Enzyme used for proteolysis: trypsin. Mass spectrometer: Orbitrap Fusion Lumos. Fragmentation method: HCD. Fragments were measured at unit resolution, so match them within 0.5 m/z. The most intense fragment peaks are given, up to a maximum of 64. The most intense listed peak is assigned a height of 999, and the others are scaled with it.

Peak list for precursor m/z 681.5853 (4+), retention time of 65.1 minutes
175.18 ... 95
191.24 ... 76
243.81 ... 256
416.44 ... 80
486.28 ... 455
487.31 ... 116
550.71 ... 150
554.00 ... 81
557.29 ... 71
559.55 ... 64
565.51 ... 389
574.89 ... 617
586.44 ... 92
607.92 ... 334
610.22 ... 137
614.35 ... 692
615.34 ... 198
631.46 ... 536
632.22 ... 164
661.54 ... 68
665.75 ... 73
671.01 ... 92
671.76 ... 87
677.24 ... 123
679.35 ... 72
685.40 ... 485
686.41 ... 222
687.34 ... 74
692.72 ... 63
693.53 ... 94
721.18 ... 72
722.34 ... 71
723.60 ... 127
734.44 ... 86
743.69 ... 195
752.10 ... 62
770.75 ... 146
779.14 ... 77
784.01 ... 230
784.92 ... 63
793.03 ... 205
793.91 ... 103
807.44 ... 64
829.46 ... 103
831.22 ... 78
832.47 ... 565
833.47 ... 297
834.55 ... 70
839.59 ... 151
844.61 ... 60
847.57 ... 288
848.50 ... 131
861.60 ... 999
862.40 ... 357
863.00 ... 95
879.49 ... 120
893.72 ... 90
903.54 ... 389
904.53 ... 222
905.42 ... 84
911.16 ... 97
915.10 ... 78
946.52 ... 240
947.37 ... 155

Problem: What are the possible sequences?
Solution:
- C[Nethylmaleimide]TYRPAM[Oxidation]EGPHTVHVAFAGAPITR (high)

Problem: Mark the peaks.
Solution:
861.60 → b14++
614.35 → y6
574.89 → b14+++
832.47 → y8
631.46 → b16+++
685.40 → y7
486.28 → y4
903.54 → y9
607.92 → b15+++
833.47 → y8 iso1
243.81 → y4++
946.52 → b16++
784.01 → b13-H2O++
686.41 → y7 iso1
904.53 → y9 iso1
793.03 → b13++
615.34 → y6 iso1
677.24 → p-H2O++++
487.31 → y4 iso1
911.16 → b15++
175.18 → y1
734.44 → b12-H2O++
557.29 → y5
661.54 → y13-H2O++